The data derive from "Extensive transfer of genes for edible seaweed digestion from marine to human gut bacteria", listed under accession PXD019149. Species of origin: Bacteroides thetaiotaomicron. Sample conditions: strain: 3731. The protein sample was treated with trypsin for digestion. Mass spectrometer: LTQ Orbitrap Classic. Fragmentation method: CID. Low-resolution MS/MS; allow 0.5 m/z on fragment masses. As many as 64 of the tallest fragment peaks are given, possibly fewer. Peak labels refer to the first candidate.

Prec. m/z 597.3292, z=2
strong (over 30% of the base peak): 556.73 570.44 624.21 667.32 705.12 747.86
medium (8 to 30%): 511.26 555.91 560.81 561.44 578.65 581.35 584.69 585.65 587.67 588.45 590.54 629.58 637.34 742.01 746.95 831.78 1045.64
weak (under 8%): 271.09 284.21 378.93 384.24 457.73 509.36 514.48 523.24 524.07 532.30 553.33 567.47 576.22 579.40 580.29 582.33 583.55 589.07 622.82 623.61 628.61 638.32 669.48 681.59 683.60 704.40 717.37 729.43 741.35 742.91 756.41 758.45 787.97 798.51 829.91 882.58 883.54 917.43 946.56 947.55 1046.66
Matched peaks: {"570.44": "y5", "683.60": "y6", "798.51": "y7", "511.26": "b5", "624.21": "b6", "553.33": "y5-NH3", "704.40": "b7-NH3", "917.43": "b9-NH3"}
Assignment: (-17.03)-QNGLDIPVNLK (confidence 90%)
PTMs: cyclisation to pyroglutamate on the N-terminus | Theoretical neutral mass: 1192.6452 Da | Matched intensity: 26% | Cleavages seen: 3 of 10 | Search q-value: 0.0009 | Precursor neutral mass: 1192.644 Da | Order not fixed by the main ion series: Q1-L4, P7-K11